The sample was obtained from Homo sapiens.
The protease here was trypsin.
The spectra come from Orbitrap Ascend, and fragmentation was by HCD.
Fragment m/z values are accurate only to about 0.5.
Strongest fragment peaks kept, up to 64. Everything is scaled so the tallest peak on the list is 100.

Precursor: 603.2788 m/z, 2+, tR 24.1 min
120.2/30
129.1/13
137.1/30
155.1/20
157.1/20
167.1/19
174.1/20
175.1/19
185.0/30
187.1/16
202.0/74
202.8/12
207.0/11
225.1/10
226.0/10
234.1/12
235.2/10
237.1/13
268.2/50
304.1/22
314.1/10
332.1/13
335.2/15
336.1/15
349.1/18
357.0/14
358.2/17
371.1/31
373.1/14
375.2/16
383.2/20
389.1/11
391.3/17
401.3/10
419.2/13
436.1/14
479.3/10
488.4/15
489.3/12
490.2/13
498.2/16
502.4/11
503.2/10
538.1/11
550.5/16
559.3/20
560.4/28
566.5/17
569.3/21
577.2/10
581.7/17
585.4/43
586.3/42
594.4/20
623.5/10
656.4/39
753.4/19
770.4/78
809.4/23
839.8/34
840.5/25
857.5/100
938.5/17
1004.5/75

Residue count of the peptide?
The peptide is 11 residues long.

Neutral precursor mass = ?
Taking the proton mass 1.00728 off the m/z and then multiplying by 2 gives 1204.543 Da.

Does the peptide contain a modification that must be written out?
Yes. To be listed: a heavy SILAC label on K11.

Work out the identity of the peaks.
155.1 = y1 | 268.2 = y2 | 383.2 = y3 | 498.2 = y4 | 569.3 = y5 | 656.4 = y6 | 770.4 = y7 | 857.5 = y8 | 1004.5 = y9 | 202.0 = b2 | 349.1 = b3 | 436.1 = b4 | 137.1 = y1-H2O | 185.0 = b2-NH3 | 332.1 = b3-NH3 | 419.2 = b4-NH3 | 174.1 = a2 | 594.4 = precursor-H2O++ | 120.2 = Imm-F

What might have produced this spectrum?
* SNFSNSADDIK(+8)	99%